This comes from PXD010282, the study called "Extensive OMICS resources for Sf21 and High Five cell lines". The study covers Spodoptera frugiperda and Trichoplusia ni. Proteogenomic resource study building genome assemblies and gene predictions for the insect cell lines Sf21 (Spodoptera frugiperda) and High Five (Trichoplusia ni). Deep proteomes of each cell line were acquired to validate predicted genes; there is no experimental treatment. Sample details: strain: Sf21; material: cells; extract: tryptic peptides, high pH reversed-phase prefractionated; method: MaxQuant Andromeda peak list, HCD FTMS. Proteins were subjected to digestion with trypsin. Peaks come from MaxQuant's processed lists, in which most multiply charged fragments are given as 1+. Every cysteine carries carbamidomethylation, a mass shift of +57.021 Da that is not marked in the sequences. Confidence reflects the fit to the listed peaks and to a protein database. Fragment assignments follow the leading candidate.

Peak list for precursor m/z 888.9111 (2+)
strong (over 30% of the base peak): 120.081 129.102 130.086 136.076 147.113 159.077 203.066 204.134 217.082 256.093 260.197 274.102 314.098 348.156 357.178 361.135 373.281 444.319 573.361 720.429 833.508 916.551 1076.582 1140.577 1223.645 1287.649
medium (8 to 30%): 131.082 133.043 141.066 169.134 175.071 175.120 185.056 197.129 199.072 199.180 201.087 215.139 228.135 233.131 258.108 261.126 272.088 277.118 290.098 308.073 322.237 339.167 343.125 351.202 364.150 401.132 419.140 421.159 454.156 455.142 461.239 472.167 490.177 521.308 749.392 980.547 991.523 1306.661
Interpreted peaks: 147.113 is y1 +K, 260.197 is y2 +L, 373.281 is y3 +L, 444.319 is y4 +A, 573.361 is y5 +E, 720.429 is y6 +F, 833.508 is y7 +L, 980.547 is y8 +M[Oxidation], 1140.577 is y9 +C, 1287.649 is y10 +F, 159.077 is b2 +AS, 274.102 is b3 +D, 361.135 is b4 +S, 490.177 is b5 +E, 129.102 is y1-H2O, 130.086 is y1-NH3, 916.551 is y8-CH4SO, 1076.582 is y9-CH4SO, 1223.645 is y10-CH4SO, 141.066 is b2-H2O, 256.093 is b3-H2O, 343.125 is b4-H2O, 472.167 is b5-H2O, 131.082 is a2, 175.071 is internal SD-CO, 185.056 is internal SD-H2O, 199.072 is internal SE-H2O, 201.087 is internal EA, 203.066 is internal SD, 217.082 is internal SE, 233.131 is internal M[Oxidation]L-CO, 261.126 is internal M[Oxidation]L, 272.088 is internal SDS-H2O, 277.118 is internal EF, 290.098 is internal SDS, 308.073 is internal CM[Oxidation], 348.156 is internal FEA, 364.150 is internal SEF, 419.140 is internal SDSE, 421.159 is internal CM[Oxidation]L, 455.142 is internal FCM[Oxidation], 461.239 is internal LFEA, 120.081 is Imm-F, 133.043 is Imm-C(cam)
Best match: ASDSEFCM[Oxidation]LFEALLK
Match probability: 0.99
Molecular formula: C78H121N17O26S2 | Calculated monoisotopic mass: 1775.8110 Da | Matched intensity: 79% | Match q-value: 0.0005 | Order not fixed by the main ion series: A1-S2